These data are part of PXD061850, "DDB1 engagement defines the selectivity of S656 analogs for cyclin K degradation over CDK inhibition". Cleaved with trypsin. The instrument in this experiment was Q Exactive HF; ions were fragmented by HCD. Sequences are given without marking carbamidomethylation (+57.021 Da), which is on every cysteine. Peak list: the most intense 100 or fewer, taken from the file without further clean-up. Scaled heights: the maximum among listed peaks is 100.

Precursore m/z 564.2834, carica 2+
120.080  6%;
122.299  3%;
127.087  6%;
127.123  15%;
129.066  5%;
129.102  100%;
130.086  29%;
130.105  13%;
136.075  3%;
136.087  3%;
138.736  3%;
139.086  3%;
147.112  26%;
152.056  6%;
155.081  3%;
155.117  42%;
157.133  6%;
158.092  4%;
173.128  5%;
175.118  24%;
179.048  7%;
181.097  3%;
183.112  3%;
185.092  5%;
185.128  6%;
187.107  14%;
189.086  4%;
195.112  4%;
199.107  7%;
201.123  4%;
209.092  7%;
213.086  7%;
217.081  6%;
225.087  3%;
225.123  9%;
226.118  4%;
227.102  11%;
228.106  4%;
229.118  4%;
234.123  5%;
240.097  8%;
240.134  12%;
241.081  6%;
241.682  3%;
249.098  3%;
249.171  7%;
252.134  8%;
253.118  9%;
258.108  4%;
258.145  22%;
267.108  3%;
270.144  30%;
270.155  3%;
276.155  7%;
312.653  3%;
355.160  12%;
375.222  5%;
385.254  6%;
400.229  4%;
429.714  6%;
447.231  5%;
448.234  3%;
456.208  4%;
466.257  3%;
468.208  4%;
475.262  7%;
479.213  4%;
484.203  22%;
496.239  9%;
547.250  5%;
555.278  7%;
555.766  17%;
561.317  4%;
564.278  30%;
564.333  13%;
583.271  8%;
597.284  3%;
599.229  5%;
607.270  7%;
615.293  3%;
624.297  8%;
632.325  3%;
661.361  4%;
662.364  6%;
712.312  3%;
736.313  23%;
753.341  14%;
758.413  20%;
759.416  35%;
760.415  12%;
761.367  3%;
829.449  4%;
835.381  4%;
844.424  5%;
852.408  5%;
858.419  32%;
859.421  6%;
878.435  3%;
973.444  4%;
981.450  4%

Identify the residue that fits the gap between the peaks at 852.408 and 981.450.
Here the gap is 129.042, a match for glutamate (E) with its residue mass of 129.043.

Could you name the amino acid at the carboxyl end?
Lysine, K.

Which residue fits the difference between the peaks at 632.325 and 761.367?
Gap: 129.042 | Match: glutamate (E) | Residue mass: 129.043

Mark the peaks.
147.112 y(1), 276.155 y(2), 375.222 y(3), 632.325 y(5), 761.367 y(6), 858.419 y(7), 429.714 y(7) 2+, 973.444 y(8), 155.117 b(1), 270.144 b(2), 496.239 b(4), 624.297 b(5), 312.653 b(5) 2+, 753.341 b(6), 852.408 b(7), 981.450 b(8), 129.102 y(1)-H2O, 130.086 y(1)-NH3, 258.145 y(2)-H2O, 615.293 y(5)-NH3, 252.134 b(2)-H2O, 253.118 b(2)-NH3, 479.213 b(4)-NH3, 607.270 b(5)-NH3, 736.313 b(6)-NH3, 835.381 b(7)-NH3, 127.123 a(1), 555.278 precursor-H2O 2+, 555.766 precursor-NH3 2+, 564.278 precursor 2+, 355.160 internal PEQ, 484.203 internal PEQE, 583.271 internal PEQEV, 712.312 internal PEQEVE, 130.105 y(1)-H2O iso1, 859.421 y(7) iso1

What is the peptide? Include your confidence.
[Delta:H(2)C(2)]-KDPEQEVEK, 90%

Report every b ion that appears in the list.
b1, b2, b4, b5, b6, b7 and b8.

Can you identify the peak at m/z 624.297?
The ion b(5) gives the peak at m/z 624.297; it corresponds to the first 5 residues (KDPEQ), charge 1+.

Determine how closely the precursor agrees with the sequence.
A theoretical m/z of 564.2826 puts the error at +1.4 ppm.

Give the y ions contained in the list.
y1, y2, y3, y5, y6, y7 and y8.